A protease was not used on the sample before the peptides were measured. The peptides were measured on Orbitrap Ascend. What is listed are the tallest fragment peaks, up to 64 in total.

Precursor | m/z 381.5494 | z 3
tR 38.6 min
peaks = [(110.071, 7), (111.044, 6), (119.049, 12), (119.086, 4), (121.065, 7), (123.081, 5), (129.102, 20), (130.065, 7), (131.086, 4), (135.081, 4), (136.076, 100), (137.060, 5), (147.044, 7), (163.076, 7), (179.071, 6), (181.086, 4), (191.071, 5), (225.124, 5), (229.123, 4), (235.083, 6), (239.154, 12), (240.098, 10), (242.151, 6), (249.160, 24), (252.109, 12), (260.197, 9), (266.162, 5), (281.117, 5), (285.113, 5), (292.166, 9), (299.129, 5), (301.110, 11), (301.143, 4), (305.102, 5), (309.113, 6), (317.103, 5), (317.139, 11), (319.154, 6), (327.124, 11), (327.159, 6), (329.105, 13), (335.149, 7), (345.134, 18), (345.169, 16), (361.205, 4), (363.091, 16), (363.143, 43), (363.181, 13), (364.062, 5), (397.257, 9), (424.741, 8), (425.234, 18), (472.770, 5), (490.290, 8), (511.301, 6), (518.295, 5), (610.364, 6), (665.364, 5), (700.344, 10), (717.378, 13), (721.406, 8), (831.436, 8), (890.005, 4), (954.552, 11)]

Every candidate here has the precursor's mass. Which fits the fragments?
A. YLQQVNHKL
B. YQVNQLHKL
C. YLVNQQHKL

A, i.e. YLQQVNHKL. Series b and y, matched ions: 5 for A, 3 for B and 3 for C.

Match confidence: 99%
Interpreted peaks:
260.197	y2
397.257	y3
511.301	y4
610.364	y5
490.290	y8^2
721.406	y6-NH3
361.205	y6-NH3^2
425.234	y7-NH3^2
249.160	a2
110.071	Imm-H
136.076	Imm-Y